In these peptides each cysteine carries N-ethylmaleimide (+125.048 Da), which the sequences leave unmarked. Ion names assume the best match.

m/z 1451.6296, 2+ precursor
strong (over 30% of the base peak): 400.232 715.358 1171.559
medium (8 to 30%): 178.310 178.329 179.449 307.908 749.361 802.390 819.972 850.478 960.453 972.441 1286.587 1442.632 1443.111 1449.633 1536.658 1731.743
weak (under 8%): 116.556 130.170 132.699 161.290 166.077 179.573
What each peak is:
400.23	y3
715.36	y6
802.39	y7
960.45	y9
972.44	b11
1171.56	y11
1286.59	y12
1442.63	prec-H2O²⁺
1443.11	prec-NH3²⁺
1449.63	y13
1536.66	y14
Peptide call: SPSNNSAGGVTGSSYSYDPNGTSPSMPQR
Est. probability: 90%
Modifications: none; Molecular formula: C118H180N36O48S; Explained intensity: 70%; Bond coverage: 9 of 28; Protein match: BY PROTMAP: gi|472582002|gb|EMS19710.1| Rho GTPase-activating protein [Rhodosporidium toruloides NP11] gi|647395051|emb|CDR36287.1| RHTO0S01e18338g1_1 [Rhodosporidium toruloides] (FGENESH: predicted gene_1.828, A0A0K3C8L7); Position in protein: 208-236; Organism: Rhodotorula toruloides; Order taken from the database: S1-T11, G12-Y15, P19-N20, G21-T22, P24-M26, P27-R29

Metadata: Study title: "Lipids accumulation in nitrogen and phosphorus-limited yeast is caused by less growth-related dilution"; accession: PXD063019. Organisms in this study: Yarrowia lipolytica and Rhodotorula toruloides. Experimental condition: strain: IFO0880; material: cells; method: label-free data-dependent acquisition, Orbitrap Fusion Lumos. Cleaved with trypsin. The fragmentation method was HCD.